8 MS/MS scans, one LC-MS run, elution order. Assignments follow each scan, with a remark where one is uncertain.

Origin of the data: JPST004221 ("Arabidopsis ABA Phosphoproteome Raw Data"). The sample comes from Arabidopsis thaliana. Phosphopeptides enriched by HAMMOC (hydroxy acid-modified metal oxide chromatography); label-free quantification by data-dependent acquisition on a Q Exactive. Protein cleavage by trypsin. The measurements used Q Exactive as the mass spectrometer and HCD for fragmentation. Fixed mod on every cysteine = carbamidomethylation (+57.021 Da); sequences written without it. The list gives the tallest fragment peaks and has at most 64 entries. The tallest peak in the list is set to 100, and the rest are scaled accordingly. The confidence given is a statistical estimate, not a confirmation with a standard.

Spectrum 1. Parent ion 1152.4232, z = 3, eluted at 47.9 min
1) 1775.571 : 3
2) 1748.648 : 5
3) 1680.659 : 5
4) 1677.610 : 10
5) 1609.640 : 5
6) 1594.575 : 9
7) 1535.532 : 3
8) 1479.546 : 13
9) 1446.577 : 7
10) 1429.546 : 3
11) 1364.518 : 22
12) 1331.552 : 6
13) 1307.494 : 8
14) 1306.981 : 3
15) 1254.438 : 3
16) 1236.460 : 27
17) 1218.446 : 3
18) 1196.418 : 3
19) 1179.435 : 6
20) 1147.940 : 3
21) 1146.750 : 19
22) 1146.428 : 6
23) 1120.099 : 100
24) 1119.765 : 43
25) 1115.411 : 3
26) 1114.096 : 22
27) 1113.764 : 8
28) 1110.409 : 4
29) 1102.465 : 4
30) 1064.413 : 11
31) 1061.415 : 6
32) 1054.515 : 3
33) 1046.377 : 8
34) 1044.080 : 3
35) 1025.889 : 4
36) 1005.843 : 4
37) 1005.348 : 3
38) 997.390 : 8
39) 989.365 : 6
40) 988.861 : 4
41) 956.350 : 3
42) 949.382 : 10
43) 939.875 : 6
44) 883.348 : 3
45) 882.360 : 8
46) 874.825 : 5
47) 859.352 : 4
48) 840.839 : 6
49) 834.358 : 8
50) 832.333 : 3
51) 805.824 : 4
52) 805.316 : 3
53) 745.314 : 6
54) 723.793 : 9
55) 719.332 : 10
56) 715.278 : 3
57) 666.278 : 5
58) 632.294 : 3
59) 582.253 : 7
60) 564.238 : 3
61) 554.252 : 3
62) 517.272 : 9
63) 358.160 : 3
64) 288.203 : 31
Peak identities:
288.203: y(2)
358.160: b(3)
517.272: y(4)
554.252: a(5)
564.238: b(5)-18
582.253: b(5)
632.294: y(5)
666.278: b(11)(2+)
715.278: b(12)-17(2+)
719.332: y(6)
723.793: b(12)(2+)
745.314: b(6)
805.316: b(13)(2+)
805.824: b(13)(2+) iso1
832.333: b(14)-17(2+)
834.358: y(7)
840.839: b(14)(2+)
859.352: b(7)
874.825: y(17)-98(2+)
882.360: b(15)-98(2+)
939.875: b(16)-98(2+)
949.382: y(8)
956.350: y(18)-98(2+)
988.861: b(16)(2+)
989.365: b(16)(2+) iso1
997.390: b(17)-98(2+)
1005.348: y(18)(2+)
1005.843: y(18)(2+) iso1
1025.889: b(18)-98(2+)
1046.377: b(17)(2+)
1061.415: b(19)-98(2+)
1064.413: y(9)
1102.465: b(9)
1110.409: b(19)(2+)
1119.765: p-98(3+)
1120.099: p-98(3+) iso1
1146.428: p-18(3+)
1146.750: p-17(3+)
1179.435: y(10)
1196.418: b(21)(2+)
1218.446: y(11)-18
1236.460: y(11)
1306.981: y(24)-98(2+)
1307.494: y(12)
1331.552: b(11)
1364.518: y(13)
1429.546: b(12)-17
1446.577: b(12)
1479.546: y(14)
1535.532: b(28)-98(2+)
1594.575: y(15)
1609.640: b(13)
1677.610: y(16)-98
1680.659: b(14)
1748.648: y(17)-98
1775.571: y(16)
Hits:
1. DIESHYNKDNDDYAT[Phospho]DDGAGDDDDSDNDLR | high, 99%
Backbone bonds with an ion: 22 of 29 | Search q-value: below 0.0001

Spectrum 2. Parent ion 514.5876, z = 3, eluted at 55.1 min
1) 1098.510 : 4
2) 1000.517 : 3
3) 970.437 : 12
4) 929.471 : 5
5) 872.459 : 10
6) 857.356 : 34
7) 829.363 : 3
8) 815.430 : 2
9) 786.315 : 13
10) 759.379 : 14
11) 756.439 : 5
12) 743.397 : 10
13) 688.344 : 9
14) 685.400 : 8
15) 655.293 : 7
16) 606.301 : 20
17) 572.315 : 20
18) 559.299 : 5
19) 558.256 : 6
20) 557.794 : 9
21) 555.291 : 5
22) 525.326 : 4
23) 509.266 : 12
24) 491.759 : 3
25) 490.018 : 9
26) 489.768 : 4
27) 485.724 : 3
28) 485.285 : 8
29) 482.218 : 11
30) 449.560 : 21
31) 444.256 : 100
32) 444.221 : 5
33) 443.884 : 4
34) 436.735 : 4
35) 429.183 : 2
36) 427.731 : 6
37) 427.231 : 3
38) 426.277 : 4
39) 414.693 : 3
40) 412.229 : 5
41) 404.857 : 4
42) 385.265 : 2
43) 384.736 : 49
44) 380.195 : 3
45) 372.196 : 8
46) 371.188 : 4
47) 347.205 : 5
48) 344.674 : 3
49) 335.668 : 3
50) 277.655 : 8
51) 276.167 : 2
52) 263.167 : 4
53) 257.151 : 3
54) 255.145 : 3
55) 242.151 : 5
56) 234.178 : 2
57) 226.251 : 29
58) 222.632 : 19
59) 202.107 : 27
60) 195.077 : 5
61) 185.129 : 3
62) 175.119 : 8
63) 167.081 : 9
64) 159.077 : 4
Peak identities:
175.119: y(1)
185.129: AL internal
222.632: y(4)(2+)
242.151: LQ internal
276.167: y(2)
277.655: y(5)-18(2+)
344.674: b(6)-98(2+)
347.205: y(3)
380.195: b(7)-98(2+)
412.229: b(4)-98
427.231: y(4)-17
429.183: b(7)(2+)
436.735: b(8)-98(2+)
444.256: y(4)
485.724: b(8)(2+)
555.291: y(5)-17
559.299: b(5)-98
572.315: y(5)
685.400: y(6)
688.344: b(6)-98
756.439: y(7)
759.379: b(7)-98
786.315: b(6)
829.363: a(7)
857.356: b(7)
872.459: b(8)-98
970.437: b(8)
1000.517: b(9)-98
Hits:
1. RVSS[Phospho]FEALQPATR | low, 55%
2. RVS[Phospho]SFEALQPATR | low, 45%

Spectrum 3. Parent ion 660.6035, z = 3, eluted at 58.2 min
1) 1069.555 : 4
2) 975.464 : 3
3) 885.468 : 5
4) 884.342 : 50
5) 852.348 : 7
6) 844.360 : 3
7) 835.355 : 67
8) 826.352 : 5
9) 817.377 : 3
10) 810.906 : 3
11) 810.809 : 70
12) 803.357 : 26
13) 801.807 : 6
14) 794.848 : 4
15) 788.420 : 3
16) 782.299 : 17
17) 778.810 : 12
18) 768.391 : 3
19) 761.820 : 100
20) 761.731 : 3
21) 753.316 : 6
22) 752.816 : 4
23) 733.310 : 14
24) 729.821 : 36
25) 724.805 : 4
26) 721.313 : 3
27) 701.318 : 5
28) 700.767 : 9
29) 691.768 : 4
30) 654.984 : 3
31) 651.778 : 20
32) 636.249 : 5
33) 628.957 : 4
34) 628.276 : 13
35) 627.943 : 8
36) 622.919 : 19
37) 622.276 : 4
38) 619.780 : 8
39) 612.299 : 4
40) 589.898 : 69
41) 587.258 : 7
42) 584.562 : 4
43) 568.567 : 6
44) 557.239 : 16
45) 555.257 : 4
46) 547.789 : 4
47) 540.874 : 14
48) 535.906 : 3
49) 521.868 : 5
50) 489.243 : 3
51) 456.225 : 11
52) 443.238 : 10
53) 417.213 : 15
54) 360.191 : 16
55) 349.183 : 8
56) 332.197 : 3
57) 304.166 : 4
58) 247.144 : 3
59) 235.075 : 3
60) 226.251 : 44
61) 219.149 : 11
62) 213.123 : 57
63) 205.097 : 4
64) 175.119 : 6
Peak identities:
175.119: y(1)
205.097: FG internal
213.123: b(2)
219.149: VF-28 internal
247.144: VF internal
304.166: VFG internal
332.197: a(3)
349.183: y(3)
360.191: b(3)
417.213: b(4)
456.225: y(8)-98(2+)
489.243: y(5)-98
540.874: y(13)(3+)
587.258: y(10)-98(2+)
589.898: y(14)(3+)
622.919: y(15)(3+)
627.943: p-98(3+)
628.276: p-98(3+) iso1
636.249: y(10)(2+)
651.778: y(11)-98(2+)
691.768: y(11)-18(2+)
700.767: y(11)(2+)
733.310: y(12)-98(2+)
761.820: y(13)-98(2+)
778.810: y(13)-64(2+)
782.299: y(12)(2+)
801.807: y(13)-18(2+)
810.809: y(13)(2+)
835.355: y(14)-98(2+)
852.348: y(14)-64(2+)
884.342: y(14)(2+)
Hits:
1. [Acetyl]-AVFGYEM[Oxidation]DEHRAS[Phospho]SSR | fairly high, 90%
Backbone bonds with an ion: 8 of 15 | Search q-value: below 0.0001

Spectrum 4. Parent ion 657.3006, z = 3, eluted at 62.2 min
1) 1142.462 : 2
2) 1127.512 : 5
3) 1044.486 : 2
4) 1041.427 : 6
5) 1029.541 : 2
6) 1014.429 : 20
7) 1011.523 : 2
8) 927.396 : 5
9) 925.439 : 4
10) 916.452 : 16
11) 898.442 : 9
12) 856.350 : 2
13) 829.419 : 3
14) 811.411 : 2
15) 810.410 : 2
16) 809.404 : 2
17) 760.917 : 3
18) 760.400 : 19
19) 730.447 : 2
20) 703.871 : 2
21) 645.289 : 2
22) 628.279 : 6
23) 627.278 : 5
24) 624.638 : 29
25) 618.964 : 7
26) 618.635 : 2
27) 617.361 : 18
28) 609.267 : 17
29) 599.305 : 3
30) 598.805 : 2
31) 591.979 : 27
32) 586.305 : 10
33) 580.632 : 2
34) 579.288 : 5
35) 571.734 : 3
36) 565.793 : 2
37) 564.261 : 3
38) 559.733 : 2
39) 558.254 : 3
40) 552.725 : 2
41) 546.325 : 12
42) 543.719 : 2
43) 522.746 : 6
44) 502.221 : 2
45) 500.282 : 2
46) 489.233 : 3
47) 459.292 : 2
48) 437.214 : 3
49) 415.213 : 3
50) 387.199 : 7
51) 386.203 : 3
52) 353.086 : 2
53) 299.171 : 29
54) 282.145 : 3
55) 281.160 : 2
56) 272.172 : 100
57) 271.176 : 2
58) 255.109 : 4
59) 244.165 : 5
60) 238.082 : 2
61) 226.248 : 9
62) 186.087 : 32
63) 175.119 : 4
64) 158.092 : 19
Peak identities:
244.165: y(2)
255.109: b(3)-98
299.171: GQL internal
353.086: b(3)
386.203: NLAS internal
459.292: y(4)
546.325: y(5)
571.734: b(10)-98(2+)
617.361: y(6)
624.638: p-98(3+)
628.279: b(11)-98(2+)
703.871: y(13)-98(2+)
730.447: y(7)
809.404: y(14)(2+)
1142.462: b(10)-98
Hits:
1. S[Phospho]GQLDHQLS[Phospho]NLASSKPK | fairly high, 90%
Backbone bonds with an ion: 6 of 16 | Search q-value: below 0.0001

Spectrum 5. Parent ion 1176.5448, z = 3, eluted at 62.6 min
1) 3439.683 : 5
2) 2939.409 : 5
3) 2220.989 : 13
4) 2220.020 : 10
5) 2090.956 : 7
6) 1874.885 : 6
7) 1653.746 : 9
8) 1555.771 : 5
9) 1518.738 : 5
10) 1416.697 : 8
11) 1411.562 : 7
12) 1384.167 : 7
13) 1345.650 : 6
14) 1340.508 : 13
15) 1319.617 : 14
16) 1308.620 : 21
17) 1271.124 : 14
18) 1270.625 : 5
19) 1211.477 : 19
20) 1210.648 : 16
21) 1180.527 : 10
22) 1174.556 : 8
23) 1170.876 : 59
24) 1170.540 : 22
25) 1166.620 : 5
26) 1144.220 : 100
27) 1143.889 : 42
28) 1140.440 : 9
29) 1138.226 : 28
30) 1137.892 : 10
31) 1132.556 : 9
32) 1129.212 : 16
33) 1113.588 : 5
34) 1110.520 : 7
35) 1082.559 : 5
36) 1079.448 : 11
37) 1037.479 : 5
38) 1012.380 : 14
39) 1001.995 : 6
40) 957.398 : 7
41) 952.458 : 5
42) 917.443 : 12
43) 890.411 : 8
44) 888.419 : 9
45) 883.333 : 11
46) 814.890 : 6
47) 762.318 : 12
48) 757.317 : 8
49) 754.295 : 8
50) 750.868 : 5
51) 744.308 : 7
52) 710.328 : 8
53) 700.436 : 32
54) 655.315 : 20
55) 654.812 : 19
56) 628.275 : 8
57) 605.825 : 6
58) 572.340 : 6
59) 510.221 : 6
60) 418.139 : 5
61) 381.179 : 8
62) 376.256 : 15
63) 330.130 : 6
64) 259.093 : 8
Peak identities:
259.093: EE internal
376.256: y(3)
605.825: y(11)-98(2+)
654.812: y(11)(2+)
655.315: y(11)(2+) iso1
700.436: y(6)
710.328: y(12)-18(2+)
744.308: b(7)-18
750.868: b(15)-17(2+)
762.318: b(7)
814.890: b(16)-18(2+)
888.419: b(17)(2+)
890.411: b(8)
1037.479: b(20)-17(2+)
1110.520: b(21)(2+)
1113.588: y(10)-98
1143.889: p-98(3+)
1144.220: p-98(3+) iso1
1170.540: p-18(3+)
1170.876: p-17(3+)
1210.648: y(11)-98
1270.625: y(24)-98(2+)
1271.124: y(24)-98(2+) iso1
1308.620: y(11)
1319.617: y(24)(2+)
1345.650: b(13)
1416.697: b(14)
1555.771: y(14)-98
1653.746: y(14)
1874.885: b(18)
2090.956: b(20)
2220.020: b(21)
Hits:
1. ESSTEEVKPSASIATEEVSEEPNTS[Phospho]EPQVTKK | medium, 65%
2. ESSTEEVKPSASIATEEVSEEPNT[Phospho]SEPQVTKK | very low, 25%

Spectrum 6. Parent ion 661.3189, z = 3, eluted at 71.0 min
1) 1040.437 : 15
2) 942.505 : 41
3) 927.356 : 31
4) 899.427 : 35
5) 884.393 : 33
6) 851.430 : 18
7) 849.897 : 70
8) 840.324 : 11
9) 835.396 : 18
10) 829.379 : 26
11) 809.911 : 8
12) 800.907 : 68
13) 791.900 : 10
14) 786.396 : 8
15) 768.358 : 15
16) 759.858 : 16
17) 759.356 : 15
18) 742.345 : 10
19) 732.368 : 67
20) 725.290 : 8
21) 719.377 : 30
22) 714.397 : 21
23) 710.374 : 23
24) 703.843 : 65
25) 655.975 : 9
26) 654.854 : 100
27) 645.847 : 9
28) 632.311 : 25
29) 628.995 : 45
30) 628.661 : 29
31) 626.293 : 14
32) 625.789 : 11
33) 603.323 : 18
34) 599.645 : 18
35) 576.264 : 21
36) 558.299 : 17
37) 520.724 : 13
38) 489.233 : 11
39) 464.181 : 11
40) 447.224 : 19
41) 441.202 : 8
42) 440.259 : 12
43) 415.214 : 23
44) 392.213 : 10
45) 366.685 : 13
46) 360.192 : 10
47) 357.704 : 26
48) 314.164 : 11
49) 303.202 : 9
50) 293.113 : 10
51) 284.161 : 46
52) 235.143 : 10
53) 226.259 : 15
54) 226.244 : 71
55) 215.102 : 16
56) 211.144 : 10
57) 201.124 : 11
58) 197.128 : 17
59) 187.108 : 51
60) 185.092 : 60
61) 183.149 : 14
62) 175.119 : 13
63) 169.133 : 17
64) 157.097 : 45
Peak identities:
157.097: a(2)
169.133: PV-28 internal
175.119: y(1)
183.149: PL-28 internal
185.092: b(2)
197.128: PV internal
201.124: LS internal
211.144: PL internal
284.161: b(3)
293.113: YE internal
357.704: y(6)(2+)
360.192: PVY internal
392.213: y(7)-98(2+)
441.202: y(7)(2+)
447.224: b(4)
489.233: PVYE internal
576.264: b(5)
628.661: p-98(3+)
628.995: p-98(3+) iso1
654.854: y(12)-98(2+)
703.843: y(12)(2+)
714.397: y(6)
719.377: y(13)-98(2+)
759.356: y(13)-18(2+)
759.858: y(13)-17(2+)
768.358: y(13)(2+)
786.396: b(7)
800.907: y(14)-98(2+)
849.897: y(14)(2+)
899.427: y(15)(2+)
Hits:
1. SPVYEPLLSDS[Phospho]PNATRR | high, 98%
Backbone bonds with an ion: 8 of 16 | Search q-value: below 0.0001

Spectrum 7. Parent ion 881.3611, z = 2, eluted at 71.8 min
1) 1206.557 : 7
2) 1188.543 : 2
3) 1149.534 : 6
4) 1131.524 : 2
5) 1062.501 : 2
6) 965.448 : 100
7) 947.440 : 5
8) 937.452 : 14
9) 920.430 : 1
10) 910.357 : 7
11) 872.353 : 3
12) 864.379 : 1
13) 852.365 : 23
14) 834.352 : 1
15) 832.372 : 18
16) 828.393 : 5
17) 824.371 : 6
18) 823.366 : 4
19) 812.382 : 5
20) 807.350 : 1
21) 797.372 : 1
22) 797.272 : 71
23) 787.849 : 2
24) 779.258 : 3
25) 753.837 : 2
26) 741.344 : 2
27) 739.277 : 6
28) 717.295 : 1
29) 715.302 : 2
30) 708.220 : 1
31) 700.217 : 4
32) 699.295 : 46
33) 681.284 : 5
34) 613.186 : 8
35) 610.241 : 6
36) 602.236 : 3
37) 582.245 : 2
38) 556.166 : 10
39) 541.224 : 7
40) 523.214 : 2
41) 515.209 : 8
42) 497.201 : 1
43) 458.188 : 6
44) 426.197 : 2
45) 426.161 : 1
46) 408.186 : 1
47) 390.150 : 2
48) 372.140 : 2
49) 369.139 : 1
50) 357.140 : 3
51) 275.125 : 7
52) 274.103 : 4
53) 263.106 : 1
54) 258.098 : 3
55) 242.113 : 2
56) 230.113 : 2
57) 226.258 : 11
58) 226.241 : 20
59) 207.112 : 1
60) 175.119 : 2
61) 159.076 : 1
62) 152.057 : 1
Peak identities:
159.076: y(2)-18
242.113: PSG internal
274.103: y(3)-18
275.125: b(2)
372.140: b(3)-18
390.150: b(3)
458.188: y(5)-98
515.209: y(6)-98
556.166: y(5)
582.245: a(5)
602.236: y(7)-98
610.241: b(5)
613.186: y(6)
699.295: y(8)-98
700.217: y(7)
739.277: b(6)
779.258: y(8)-18
787.849: b(15)-98(2+)
797.272: y(8)
812.382: y(9)-98
824.371: a(7)
832.372: p-98(2+)
834.352: b(7)-18
852.365: b(7)
872.353: p-18(2+)
910.357: y(9)
937.452: a(8)
947.440: b(8)-18
965.448: b(8)
1062.501: b(9)
1131.524: b(10)-18
1149.534: b(10)
1188.543: b(11)-18
1206.557: b(11)
Hits:
1. HHDGYELLPSGPS[Phospho]DSA | low, 55%
2. HHDGYELLPSGPSDS[Phospho]A | low, 45%

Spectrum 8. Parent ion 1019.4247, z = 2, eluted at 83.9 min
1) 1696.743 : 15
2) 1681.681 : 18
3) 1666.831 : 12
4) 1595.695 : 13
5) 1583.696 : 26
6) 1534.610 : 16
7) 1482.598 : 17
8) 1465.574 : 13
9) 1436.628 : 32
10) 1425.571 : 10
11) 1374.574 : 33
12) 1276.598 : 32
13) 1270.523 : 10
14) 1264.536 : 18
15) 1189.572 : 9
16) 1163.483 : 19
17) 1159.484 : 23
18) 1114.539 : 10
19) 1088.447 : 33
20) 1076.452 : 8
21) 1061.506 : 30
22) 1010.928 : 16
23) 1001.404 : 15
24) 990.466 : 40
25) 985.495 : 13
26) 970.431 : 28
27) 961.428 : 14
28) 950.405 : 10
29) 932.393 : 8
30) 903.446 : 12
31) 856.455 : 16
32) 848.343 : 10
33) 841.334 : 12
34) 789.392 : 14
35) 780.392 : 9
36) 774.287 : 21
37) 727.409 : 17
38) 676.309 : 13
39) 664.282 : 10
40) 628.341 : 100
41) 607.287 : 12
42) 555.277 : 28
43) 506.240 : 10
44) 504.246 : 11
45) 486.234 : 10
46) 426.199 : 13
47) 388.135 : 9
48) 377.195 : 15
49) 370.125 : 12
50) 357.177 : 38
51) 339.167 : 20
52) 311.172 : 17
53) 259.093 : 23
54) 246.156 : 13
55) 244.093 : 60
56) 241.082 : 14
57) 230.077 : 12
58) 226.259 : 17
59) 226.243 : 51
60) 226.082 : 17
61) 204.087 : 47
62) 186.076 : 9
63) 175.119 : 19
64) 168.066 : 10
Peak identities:
175.119: y(1)
226.082: b(2)-18
244.093: b(2)
246.156: y(2)
339.167: b(3)-18
357.177: b(3)
377.195: y(3)
486.234: b(4)-18
504.246: b(4)
506.240: y(4)
607.287: y(5)
664.282: b(5)
676.309: y(6)-98
774.287: y(6)
789.392: y(7)-98
841.334: y(14)(2+)
932.393: b(8)-18
950.405: b(8)
970.431: p-98(2+)
990.466: y(9)-98
1001.404: y(8)
1061.506: y(10)-98
1088.447: y(9)
1159.484: y(10)
1189.572: y(11)-98
1270.523: y(11)-17
1276.598: y(12)-98
1374.574: y(12)
1436.628: y(13)-98
1534.610: y(13)
1583.696: y(14)-98
1681.681: y(14)
Hits:
1. ENIFCSQASNLS[Phospho]TEMAR | high, 99%
Backbone bonds with an ion: 13 of 16 | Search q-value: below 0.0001